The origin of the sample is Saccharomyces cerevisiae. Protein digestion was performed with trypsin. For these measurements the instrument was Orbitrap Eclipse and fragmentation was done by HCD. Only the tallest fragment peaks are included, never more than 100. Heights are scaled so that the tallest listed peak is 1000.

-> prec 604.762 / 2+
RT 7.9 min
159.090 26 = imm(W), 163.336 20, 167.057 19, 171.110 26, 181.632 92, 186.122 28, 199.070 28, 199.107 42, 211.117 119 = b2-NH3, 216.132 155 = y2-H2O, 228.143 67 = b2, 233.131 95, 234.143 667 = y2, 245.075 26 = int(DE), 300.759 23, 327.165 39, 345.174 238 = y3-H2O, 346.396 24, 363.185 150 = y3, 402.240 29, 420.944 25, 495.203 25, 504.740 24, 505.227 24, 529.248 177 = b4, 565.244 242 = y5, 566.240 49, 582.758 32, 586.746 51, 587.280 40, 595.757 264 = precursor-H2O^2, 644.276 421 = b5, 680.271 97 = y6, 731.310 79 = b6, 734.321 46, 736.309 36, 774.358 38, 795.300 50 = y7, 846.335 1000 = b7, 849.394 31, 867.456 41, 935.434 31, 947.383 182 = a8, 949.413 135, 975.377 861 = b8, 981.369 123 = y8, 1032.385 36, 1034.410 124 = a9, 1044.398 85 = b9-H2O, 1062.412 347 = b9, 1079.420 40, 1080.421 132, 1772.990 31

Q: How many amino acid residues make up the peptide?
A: Number of residues: 10.

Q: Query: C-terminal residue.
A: It is lysine (K).

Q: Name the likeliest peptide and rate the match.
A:
1) ARWDDSDESK	99%

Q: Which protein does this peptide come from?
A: Vacuolar transporter chaperone complex subunit 2 (VTC2, P43585), residues 43 to 52.

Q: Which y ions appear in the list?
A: y2, y3, y5, y6, y7 and y8.